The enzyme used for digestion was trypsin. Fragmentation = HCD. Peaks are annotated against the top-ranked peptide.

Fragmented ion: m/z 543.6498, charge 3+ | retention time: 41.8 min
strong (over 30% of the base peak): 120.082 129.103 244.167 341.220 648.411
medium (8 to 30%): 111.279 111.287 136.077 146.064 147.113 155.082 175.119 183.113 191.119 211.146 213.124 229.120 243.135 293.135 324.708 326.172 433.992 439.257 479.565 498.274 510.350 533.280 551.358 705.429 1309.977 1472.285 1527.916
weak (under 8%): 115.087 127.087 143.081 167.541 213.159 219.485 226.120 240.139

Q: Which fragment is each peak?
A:
- y3+, 341.22
- y6+, 648.41
- y1-H2O+, 129.10
- y2+, 244.17
- y7+, 705.43
- y6++, 324.71
- y5+, 551.36
- y1+, 147.11
- b2+, 229.12
- int(PLDL), 439.26
- int(PLD), 326.17

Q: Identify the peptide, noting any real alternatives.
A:
  LDEKPLDLGPPLPPK [99%]

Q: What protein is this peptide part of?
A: Palmitoyltransferase ZDHHC8 (ZDHHC8, Q9ULC8), residues 306 to 320.

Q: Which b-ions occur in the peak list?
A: b2.

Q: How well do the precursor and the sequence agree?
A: Taking 543.6468 as the calculated m/z, the error equals +5.6 ppm.

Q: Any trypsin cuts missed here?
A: No missed cleavages.